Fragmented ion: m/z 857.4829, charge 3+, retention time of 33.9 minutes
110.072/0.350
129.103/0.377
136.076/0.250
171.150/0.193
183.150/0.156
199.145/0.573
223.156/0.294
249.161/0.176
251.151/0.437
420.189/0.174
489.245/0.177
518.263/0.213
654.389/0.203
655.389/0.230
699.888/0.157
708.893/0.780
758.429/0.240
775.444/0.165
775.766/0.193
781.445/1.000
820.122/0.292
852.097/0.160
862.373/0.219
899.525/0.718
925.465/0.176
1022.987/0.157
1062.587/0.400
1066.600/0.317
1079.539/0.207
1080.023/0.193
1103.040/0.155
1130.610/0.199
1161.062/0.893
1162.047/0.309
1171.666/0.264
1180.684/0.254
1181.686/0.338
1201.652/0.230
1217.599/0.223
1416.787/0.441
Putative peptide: IDPLTMEKLSLKAGDAIEIAGKEK
Confidence in the match: unlikely, 30%
Next best: IDPLTMEKLSIKAGDAIEIAGKEK - unlikely, 30%; something else - possible, 40%
These differ only by I and L, which have the same mass.
Assignments, assuming the first:
110.072/0.350 (unknown)
129.103/0.377 (y1-H2O)
136.076/0.250 (unknown)
171.150/0.193 (unknown)
183.150/0.156 (unknown)
199.145/0.573 (unknown)
223.156/0.294 (unknown)
249.161/0.176 (unknown)
251.151/0.437 (unknown)
420.189/0.174 (unknown)
489.245/0.177 (unknown)
518.263/0.213 (unknown)
654.389/0.203 (unknown)
655.389/0.230 (unknown)
699.888/0.157 (unknown)
708.893/0.780 (unknown)
758.429/0.240 (unknown)
775.444/0.165 (unknown)
775.766/0.193 (unknown)
781.445/1.000 (unknown)
820.122/0.292 (unknown)
852.097/0.160 (unknown)
862.373/0.219 (unknown)
899.525/0.718 (unknown)
925.465/0.176 (unknown)
1022.987/0.157 (unknown)
1062.587/0.400 (unknown)
1066.600/0.317 (y20++)
1079.539/0.207 (unknown)
1080.023/0.193 (unknown)
1103.040/0.155 (unknown)
1130.610/0.199 (y11)
1161.062/0.893 (unknown)
1162.047/0.309 (unknown)
1171.666/0.264 (y22++)
1180.684/0.254 (unknown)
1181.686/0.338 (unknown)
1201.652/0.230 (y12)
1217.599/0.223 (unknown)
1416.787/0.441 (unknown)

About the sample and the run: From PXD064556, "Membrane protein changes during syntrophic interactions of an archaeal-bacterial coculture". Species in the dataset: Nitratidesulfovibrio vulgaris str. Hildenborough and Methanococcus maripaludis S2. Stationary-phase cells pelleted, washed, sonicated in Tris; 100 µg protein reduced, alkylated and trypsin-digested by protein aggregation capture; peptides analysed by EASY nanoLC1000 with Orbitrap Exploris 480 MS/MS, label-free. Recorded for this sample: material: whole cells; medium: CCMA medium, anaerobic, 37 °C; time: stationary phase. Cleavage enzyme: trypsin. Setup: Orbitrap Exploris 480, HCD.